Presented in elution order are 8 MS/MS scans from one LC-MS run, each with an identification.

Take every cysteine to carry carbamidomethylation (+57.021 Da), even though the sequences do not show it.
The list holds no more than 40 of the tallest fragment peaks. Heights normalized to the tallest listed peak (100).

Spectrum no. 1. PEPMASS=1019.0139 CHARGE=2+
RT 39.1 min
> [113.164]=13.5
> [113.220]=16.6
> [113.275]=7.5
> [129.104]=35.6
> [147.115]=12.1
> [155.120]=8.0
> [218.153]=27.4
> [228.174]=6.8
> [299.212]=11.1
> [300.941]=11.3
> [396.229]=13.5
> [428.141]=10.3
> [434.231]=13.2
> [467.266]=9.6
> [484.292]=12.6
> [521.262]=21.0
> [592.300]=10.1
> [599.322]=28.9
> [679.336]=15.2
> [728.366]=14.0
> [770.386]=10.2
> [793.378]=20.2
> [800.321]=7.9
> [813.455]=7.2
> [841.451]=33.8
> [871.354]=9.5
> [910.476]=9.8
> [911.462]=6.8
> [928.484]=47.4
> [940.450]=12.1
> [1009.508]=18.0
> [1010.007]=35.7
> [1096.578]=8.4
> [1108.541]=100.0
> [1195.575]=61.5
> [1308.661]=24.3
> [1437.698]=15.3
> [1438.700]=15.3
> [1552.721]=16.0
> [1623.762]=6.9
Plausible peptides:
- KVANADELSPAFNSASSEAK at M+1, probability 99%
Matched peaks: y11 (1108.541); y12 (1195.575); b9 (928.484); precursor-NH3^2+ (1010.007); y1-H2O (129.104); b8 (841.451); b6 (599.322); y2 (218.153); y13 (1308.661); y5 (521.262); y8 (793.378); precursor-H2O^2+ (1009.508); y15 (1552.721); y14 isotope (1438.700); y14 (1437.698); y7 (679.336); b7 (728.366); b4-NH3 (396.229); y4 (434.231); b5 (484.292); y9 (940.450); y1 (147.115); b3 (299.212); y6 (592.300); b9-H2O (910.476); b5-NH3 (467.266); b11 (1096.578); a8 (813.455); y16 (1623.762); b2 (228.174); b9-NH3 (911.462)

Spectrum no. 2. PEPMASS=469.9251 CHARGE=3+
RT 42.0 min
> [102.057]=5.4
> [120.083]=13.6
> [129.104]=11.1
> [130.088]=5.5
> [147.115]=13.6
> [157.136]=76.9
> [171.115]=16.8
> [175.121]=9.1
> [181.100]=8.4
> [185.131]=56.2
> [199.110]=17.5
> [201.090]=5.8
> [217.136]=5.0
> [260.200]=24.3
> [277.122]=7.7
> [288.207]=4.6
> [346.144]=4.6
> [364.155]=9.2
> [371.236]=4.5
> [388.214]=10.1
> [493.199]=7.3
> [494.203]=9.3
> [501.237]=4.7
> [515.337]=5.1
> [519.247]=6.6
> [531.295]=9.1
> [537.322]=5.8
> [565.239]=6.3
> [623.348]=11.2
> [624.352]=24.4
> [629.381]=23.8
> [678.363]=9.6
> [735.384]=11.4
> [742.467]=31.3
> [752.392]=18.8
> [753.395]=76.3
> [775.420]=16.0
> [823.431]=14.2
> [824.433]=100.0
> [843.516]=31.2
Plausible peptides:
- SKSDTIPFNEIR at M+1, probability 90%
Matched peaks: b2-NH3 (199.110); y6 (775.420); F immonium (120.083); y6^2+ (388.214); y5 (678.363); y1 (175.121); y4 (531.295); b5 (519.247); b4-NH3^2+ (201.090); E immonium (102.057); b5-H2O (501.237); y2 (288.207)

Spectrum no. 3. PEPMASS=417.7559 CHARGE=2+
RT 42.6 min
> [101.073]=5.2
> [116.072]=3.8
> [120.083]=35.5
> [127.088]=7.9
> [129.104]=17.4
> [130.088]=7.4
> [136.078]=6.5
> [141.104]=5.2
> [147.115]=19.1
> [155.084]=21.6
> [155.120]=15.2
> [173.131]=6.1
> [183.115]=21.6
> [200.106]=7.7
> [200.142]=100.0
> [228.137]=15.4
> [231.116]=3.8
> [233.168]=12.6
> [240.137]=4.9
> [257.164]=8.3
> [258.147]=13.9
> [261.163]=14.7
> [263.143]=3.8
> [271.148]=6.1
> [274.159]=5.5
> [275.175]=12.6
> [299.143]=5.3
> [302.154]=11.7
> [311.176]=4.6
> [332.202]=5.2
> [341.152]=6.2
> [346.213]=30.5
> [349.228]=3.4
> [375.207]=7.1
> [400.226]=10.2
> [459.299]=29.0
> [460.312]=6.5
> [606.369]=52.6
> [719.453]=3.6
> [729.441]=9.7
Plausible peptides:
- NLFLAQK at M+1, probability 99%
Matched peaks: a2 (200.142); y5 (606.369); F immonium (120.083); y3 (346.213); y4 (459.299); y1 (147.115); y1-H2O (129.104); b2 (228.137); LF internal (261.163); y2-NH3 (258.147); y2 (275.175); LF-CO internal (233.168); y2-H2O (257.164); AQ internal (200.106); y1-NH3 (130.088); b3 (375.207); Q immonium (101.073); FLA internal (332.202); y6 (719.453)

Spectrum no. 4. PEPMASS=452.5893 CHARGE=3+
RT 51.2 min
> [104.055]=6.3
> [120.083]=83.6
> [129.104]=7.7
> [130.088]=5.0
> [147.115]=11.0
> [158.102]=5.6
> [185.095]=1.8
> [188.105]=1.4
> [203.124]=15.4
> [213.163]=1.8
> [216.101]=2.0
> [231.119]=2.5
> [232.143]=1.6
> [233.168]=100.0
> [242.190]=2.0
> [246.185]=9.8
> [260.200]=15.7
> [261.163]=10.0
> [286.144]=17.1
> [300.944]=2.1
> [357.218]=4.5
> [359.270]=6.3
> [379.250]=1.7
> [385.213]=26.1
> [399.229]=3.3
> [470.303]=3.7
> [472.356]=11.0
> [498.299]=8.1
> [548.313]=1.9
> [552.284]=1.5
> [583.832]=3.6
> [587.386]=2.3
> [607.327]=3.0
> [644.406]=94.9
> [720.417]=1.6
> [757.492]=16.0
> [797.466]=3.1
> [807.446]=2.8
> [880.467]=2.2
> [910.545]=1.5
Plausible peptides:
- MVNTISHLVDVK, probability 85%
Matched peaks: a2 (203.124); y1 (147.115); y2 (246.185); y1-H2O (129.104); M immonium (104.055); y1-NH3 (130.088); y7^2+ (399.229); y7 (797.466); b2 (231.119); y8 (910.545)

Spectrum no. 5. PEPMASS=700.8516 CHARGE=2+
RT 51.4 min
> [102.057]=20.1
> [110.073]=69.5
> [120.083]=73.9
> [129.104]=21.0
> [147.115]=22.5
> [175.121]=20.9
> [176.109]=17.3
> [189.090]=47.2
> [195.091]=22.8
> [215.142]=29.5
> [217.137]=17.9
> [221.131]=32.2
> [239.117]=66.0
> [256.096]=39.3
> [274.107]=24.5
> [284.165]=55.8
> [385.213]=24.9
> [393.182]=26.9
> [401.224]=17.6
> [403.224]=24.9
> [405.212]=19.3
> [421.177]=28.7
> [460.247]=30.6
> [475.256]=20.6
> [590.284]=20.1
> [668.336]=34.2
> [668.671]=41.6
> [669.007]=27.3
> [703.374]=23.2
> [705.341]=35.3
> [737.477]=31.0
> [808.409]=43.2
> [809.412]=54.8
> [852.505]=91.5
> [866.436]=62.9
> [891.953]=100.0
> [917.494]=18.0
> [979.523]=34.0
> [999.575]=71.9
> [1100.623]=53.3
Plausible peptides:
- DTGFIYIDGGDVK at M+1, probability 99%
Matched peaks: F immonium (120.083); y8 (866.436); a2 (189.090); b3-H2O (256.096); y9 (979.523); b4 (421.177); a4 (393.182); b3 (274.107); y7 (703.374); y1 (147.115); y1-H2O (129.104); y5 (475.256); y6 (590.284)

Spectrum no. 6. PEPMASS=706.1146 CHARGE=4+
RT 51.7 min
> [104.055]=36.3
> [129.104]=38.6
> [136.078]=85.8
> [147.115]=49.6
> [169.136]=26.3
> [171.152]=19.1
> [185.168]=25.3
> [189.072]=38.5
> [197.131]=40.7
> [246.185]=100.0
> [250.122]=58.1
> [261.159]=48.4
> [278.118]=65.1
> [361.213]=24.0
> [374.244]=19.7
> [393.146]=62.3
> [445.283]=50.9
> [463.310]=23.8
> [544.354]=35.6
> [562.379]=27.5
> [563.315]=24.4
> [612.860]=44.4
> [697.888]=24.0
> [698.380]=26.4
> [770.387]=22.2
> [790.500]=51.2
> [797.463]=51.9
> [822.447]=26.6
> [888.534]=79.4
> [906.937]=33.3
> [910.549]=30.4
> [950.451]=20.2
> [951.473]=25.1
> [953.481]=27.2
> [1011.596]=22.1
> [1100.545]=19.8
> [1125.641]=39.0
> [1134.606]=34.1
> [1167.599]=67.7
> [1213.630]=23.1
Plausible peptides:
- VILHVIDMSGSEGRDPYEDYVAINK at M+1, probability 99%
Matched peaks: Y immonium (136.078); b7 (790.500); y4 (445.283); y1 (147.115); y2 (261.159); y1-H2O (129.104); M immonium (104.055); y5 (544.354); b11-H2O (1134.606); y16^2+ (906.937); b5 (562.379); y7 (822.447); a2 (185.168); b4 (463.310); y13^2+ (770.387); y17^2+ (950.451); y3 (374.244)

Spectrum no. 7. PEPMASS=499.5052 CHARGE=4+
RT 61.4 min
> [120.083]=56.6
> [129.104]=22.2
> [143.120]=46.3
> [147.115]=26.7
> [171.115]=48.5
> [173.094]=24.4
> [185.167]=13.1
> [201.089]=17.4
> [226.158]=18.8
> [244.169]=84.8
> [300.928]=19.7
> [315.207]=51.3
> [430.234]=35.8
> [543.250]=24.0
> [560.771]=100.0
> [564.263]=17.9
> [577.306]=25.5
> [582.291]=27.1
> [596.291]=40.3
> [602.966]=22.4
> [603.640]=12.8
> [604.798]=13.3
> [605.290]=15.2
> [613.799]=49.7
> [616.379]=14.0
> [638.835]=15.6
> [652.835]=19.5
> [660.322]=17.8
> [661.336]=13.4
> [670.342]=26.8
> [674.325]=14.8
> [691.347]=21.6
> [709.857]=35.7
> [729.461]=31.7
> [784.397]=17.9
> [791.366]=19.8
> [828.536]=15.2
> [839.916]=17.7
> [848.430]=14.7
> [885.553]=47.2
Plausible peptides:
- VAEQDLIVVDALNFDAPK and a calcium ion in place of two protons (+37.947 Da), position not fixed by the fragments, probability 90%
Matched peaks: y2 (244.169); F immonium (120.083); y3 (315.207); y11^2+ (613.799); b2 (171.115); a2 (143.120); y4 (430.234); y12^2+ (670.342); y1 (147.115); y5 (577.306); AE-CO internal (173.094); b5 (543.250); y1-H2O (129.104); y6 (691.347); y2-H2O (226.158); y10^2+ (564.263); y14^2+ (784.397); y15-NH3^2+ (839.916); AE internal (201.089); y11-NH3^2+ (605.290); y6-NH3 (674.325); y15^2+ (848.430); y12-H2O^2+ (661.336); y11-H2O^2+ (604.798)

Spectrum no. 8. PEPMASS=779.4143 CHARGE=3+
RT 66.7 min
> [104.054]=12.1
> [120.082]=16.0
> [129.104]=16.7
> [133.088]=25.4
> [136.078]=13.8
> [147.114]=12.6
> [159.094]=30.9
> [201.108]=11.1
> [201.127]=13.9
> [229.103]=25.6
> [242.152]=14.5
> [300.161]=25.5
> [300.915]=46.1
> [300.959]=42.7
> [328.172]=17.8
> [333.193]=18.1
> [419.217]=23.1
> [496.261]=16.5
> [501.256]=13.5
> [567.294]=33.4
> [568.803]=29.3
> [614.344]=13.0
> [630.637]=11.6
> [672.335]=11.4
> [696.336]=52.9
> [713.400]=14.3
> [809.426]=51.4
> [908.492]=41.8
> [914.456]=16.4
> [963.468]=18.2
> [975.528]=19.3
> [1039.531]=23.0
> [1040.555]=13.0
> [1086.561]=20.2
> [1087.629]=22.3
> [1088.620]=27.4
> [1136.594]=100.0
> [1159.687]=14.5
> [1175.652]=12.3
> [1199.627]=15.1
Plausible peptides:
- DKWAIVAGMNLPMVIEAYASR at M+1, probability 99%
Matched peaks: y10 (1136.594); y6 (696.336); y7 (809.426); y8 (908.492); y5 (567.294); W immonium (159.094); y10^2+ (568.803); PM internal (229.103); y9 (1039.531); b10 (1086.561); y3 (333.193); PMV internal (328.172); y4 (496.261); b11 (1199.627); b6 (713.400); Y immonium (136.078); b4 (501.256); b5 (614.344); M immonium (104.054); PM-CO internal (201.108)

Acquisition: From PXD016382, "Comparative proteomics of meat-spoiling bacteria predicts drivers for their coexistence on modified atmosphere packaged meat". Recorded for this sample: material: bacterial cells; medium: meat simulation medium; time: exponential growth phase. The proteins were cleaved with trypsin. Data were collected with HCD fragmentation on Q Exactive HF-X.